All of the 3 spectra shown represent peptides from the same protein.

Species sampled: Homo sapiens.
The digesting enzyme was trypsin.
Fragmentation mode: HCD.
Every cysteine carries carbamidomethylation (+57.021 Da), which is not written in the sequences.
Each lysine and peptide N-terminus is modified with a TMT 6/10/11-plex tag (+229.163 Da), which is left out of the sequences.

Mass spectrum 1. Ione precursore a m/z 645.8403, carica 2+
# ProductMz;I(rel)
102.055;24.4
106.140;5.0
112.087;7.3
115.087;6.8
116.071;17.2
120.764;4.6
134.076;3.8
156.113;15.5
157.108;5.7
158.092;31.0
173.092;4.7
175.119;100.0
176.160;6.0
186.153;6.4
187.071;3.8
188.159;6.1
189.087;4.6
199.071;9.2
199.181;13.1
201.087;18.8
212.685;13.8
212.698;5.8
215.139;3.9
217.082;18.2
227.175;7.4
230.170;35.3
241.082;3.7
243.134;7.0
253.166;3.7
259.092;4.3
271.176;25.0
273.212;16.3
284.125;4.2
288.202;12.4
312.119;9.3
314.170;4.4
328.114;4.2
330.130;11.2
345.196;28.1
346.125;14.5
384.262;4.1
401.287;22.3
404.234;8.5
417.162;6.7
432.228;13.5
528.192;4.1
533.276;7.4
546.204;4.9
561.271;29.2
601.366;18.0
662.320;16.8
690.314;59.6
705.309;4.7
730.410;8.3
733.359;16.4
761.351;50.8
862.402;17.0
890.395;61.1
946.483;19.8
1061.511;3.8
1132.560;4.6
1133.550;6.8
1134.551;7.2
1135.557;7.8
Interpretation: DSEEAEIIR, probability 99%
Fragment annotation:
  102.055 imm(E)
  112.087 imm(R-NH3)
  157.108 y1-H2O
  158.092 y1-NH3
  173.092 int(EA-CO)
  175.119 y1
  189.087 int(SE-CO)
  199.071 int(SE-H2O)
  199.181 int(II-CO)
  201.087 int(EA)
  215.139 int(EI-CO)
  217.082 int(SE)
  227.175 int(II)
  230.170 tag ion
  241.082 int(EE-H2O)
  243.134 int(EI)
  259.092 int(EE)
  271.176 y2-NH3
  288.202 y2
  312.119 int(EEA-H2O)
  314.170 int(AEI)
  328.114 int(SEE-H2O)
  330.130 int(EEA)
  345.196 b1
  346.125 int(SEE)
  384.262 y3-NH3
  401.287 y3
  404.234 a2
  417.162 int(SEEA)
  432.228 b2
  533.276 a3
  561.271 b3
  601.366 y5
  662.320 a4
  690.314 b4
  730.410 y6
  733.359 a5
  761.351 b5
  862.402 a6
  890.395 b6
  946.483 y8

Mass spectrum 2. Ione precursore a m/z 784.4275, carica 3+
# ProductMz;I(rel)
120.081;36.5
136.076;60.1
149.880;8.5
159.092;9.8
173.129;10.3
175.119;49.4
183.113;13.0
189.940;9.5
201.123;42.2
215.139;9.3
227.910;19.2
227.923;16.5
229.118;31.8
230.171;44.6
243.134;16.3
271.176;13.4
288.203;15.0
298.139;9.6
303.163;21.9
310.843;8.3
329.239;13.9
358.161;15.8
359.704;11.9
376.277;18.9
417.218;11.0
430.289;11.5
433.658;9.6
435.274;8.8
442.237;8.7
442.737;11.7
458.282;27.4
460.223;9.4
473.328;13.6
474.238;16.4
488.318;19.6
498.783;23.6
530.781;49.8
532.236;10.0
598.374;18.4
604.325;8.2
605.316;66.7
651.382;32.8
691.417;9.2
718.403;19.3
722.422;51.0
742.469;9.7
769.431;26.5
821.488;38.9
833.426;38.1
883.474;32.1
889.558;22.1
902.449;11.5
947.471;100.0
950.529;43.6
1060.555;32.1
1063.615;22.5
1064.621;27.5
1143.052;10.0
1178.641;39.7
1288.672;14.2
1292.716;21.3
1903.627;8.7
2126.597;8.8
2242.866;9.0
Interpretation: VEM(+15.99)LDNLLDIEVAYSLLR, probability 99%
Fragment annotation:
  136.076 imm(Y)
  173.129 int(SL-CO)
  175.119 y1
  183.113 int(SL-H2O)
  201.123 int(SL)
  215.139 int(IE-CO)
  229.118 int(LD)
  230.171 tag ion
  243.134 int(IE)
  271.176 y2-NH3
  288.203 y2
  329.239 b1
  358.161 int(DIE)
  430.289 a2
  458.282 b2
  488.318 y4
  605.316 b3
  651.382 y5
  718.403 b4
  722.422 y6
  769.431 b5-CH4SO
  821.488 y7
  833.426 b5
  883.474 b6-CH4SO
  947.471 b6
  950.529 y8
  1060.555 b7
  1063.615 y9
  1064.621 y9 isotope
  1178.641 y10
  1288.672 b9

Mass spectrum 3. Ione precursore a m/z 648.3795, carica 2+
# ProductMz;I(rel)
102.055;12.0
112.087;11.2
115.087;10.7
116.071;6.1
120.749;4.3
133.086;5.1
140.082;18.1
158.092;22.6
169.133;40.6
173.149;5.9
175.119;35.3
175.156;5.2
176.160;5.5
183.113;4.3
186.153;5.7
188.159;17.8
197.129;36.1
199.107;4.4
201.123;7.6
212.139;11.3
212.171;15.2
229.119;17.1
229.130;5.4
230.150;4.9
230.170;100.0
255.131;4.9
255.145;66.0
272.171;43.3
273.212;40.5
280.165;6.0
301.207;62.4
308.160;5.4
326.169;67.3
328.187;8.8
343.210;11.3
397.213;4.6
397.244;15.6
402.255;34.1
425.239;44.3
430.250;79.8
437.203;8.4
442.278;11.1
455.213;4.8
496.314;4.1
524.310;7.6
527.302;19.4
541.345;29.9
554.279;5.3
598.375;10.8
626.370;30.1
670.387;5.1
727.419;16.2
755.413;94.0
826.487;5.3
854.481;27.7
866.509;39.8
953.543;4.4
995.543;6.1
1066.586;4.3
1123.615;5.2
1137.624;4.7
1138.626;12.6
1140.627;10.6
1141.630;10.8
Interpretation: AEPVEVVAPR, probability 99%
Fragment annotation:
  102.055 imm(E)
  112.087 imm(R-NH3)
  158.092 y1-NH3
  169.133 int(PV-CO)
  175.119 y1
  197.129 int(PV)
  201.123 int(VE-CO)
  229.119 int(VE)
  230.170 tag ion
  255.145 y2-NH3
  272.171 y2
  273.212 a1
  301.207 b1
  308.160 int(EPV-H2O)
  326.169 int(EPV)
  328.187 int(VEV)
  343.210 y3
  402.255 a2
  425.239 int(PVEV)
  430.250 b2
  442.278 y4
  455.213 int(EPVE)
  524.310 int(PVEVV)
  527.302 b3
  541.345 y5
  598.375 a4
  626.370 b4
  670.387 y6
  727.419 a5
  755.413 b5
  826.487 a6
  854.481 b6
  866.509 y8
  953.543 b7
  995.543 y9

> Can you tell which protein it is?
Poly [ADP-ribose] polymerase 1 (PARP1, P09874).

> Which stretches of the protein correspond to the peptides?
AEPVEVVAPR (487-496), VEMLDNLLDIEVAYSLLR (762-779), DSEEAEIIR (807-815).

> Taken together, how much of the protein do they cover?
Out of 1014 residues, 37; that is 4%.